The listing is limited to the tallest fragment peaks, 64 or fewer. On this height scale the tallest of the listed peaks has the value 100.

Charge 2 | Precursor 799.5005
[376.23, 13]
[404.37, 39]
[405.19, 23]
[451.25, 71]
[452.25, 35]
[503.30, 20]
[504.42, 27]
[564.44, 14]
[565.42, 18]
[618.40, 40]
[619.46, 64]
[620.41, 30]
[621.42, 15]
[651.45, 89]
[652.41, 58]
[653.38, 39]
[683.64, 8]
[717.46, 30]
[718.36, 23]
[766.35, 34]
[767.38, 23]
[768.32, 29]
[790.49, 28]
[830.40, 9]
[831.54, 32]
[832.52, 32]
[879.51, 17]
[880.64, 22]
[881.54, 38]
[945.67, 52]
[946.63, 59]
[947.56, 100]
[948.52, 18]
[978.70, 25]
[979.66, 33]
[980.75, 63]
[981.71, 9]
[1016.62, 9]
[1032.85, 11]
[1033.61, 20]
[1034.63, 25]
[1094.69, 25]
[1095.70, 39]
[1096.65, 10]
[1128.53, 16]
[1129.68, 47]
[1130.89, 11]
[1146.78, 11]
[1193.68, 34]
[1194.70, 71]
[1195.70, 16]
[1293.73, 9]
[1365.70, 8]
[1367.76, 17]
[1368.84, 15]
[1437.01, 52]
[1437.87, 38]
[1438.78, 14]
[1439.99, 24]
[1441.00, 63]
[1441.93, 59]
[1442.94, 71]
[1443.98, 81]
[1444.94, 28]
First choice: (tmtpro)-FIREPSLK(tmtpro)
Estimated probability: 0.70
Other possibilities: (tmtpro)-VVDVGATSLK(tmtpro) picked at isotope +1 (0.15)
What each peak is (best match): 451.25 = y_1; 564.44 = y_2; 651.45 = y_3; 1033.61 = y_6; 1146.78 = y_7; 565.42 = b_2; 947.56 = b_5; 1034.63 = b_6; 832.52 = b_4-H2O; 1016.62 = b_6-H2O or y_6-NH3; 1129.68 = b_7-H2O or y_7-NH3; 790.49 = parent-H2O^2; 948.52 = b_5 isotope

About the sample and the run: The sample comes from Homo sapiens. Protease for the digest: trypsin. These are CID spectra acquired on Orbitrap Eclipse. Expect fragment mass errors of up to 0.5 m/z.